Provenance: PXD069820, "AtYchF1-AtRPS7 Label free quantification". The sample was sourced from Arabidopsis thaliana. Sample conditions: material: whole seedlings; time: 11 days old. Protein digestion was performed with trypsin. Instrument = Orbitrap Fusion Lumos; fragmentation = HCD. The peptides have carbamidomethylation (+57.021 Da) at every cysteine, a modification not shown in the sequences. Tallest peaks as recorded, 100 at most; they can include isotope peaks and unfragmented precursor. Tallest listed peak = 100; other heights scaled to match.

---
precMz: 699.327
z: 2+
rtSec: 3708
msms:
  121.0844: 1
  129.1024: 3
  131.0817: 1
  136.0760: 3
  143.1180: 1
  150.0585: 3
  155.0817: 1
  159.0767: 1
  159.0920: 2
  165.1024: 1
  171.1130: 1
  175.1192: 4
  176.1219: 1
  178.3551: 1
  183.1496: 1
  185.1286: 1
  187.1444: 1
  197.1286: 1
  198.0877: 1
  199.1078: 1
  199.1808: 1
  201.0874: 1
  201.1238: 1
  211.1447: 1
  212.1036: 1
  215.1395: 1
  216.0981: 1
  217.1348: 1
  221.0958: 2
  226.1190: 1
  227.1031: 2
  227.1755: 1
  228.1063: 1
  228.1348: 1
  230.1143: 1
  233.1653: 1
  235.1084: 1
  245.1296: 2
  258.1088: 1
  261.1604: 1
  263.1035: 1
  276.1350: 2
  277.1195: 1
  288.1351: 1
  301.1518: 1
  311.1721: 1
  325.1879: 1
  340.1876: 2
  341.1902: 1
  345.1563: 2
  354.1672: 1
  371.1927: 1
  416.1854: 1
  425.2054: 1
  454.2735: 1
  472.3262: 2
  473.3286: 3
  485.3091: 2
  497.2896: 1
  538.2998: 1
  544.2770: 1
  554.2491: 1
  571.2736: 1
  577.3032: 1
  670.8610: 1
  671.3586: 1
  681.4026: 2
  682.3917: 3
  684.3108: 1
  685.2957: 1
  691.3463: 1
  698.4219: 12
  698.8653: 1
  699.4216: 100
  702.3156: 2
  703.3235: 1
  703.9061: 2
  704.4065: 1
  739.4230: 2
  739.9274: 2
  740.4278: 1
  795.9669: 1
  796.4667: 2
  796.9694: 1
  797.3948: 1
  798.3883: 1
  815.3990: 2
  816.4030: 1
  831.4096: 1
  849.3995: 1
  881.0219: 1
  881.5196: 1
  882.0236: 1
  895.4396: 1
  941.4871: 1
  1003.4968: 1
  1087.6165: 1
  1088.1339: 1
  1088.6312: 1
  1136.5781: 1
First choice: QELAEMIFQSAM [confident]
Chemical formula: C60H96N14O20S2
Share of listed intensity explained: 8%
Observed mass: 1396.639 Da
Order taken from the database: Q1-E2, A4-E5, F8-S10
Fragment assignments: y1 at 150.0585; y2 at 221.0958; a2 at 230.1143; b2 at 258.1088; b3-NH3 at 354.1672; b3 at 371.1927; b4-NH3 at 425.2054; b5-NH3 at 554.2491; b5 at 571.2736; b6 at 702.3156; b6 13C at 703.3235; b7-H2O at 797.3948; b7 at 815.3990; b7 13C at 816.4030